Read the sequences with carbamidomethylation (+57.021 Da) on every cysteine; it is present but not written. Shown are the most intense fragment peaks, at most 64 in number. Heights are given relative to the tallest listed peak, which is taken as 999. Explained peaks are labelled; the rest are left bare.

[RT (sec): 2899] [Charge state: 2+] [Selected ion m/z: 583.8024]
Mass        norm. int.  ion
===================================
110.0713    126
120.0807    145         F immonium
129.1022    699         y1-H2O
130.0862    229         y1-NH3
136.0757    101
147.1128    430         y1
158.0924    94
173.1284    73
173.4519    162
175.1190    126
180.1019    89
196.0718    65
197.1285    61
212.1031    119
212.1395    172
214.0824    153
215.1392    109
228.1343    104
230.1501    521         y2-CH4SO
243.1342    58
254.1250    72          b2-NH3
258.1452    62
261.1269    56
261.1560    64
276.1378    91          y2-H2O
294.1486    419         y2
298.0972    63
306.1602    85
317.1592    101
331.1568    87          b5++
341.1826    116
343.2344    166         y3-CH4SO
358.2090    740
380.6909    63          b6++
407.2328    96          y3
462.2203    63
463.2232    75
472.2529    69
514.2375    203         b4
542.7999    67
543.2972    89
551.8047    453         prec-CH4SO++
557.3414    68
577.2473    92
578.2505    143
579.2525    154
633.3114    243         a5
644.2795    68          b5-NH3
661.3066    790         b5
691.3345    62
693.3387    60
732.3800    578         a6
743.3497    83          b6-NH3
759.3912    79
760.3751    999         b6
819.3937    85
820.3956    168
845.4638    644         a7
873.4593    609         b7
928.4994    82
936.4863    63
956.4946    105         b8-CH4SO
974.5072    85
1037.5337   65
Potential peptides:
* NRENFVIM[+15.9949]K [0.99]
PTMs: oxidation on M8 | Formula: C50H83N15O15S | Calculated mass: 1165.5914 Da | Precursor error: -1.0 ppm | Protein: Beta-ketoacyl-[acyl-carrier-protein] synthase III (fabH, Q8RGX7) | Order not shown by the fragments: N1-N4

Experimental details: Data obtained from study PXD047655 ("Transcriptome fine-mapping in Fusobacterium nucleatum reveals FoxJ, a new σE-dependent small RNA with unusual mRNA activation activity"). The origin of the sample is Fusobacterium nucleatum subsp. nucleatum ATCC 23726. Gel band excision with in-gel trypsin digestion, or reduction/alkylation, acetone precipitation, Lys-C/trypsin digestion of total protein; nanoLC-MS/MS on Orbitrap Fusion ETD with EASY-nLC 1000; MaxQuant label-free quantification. Sample details: strain: ATCC 23726; material: cells; genome: NZ_CP028109.1. Enzymatic digestion was performed using trypsin. Note that the data were acquired on Orbitrap Fusion with HCD fragmentation.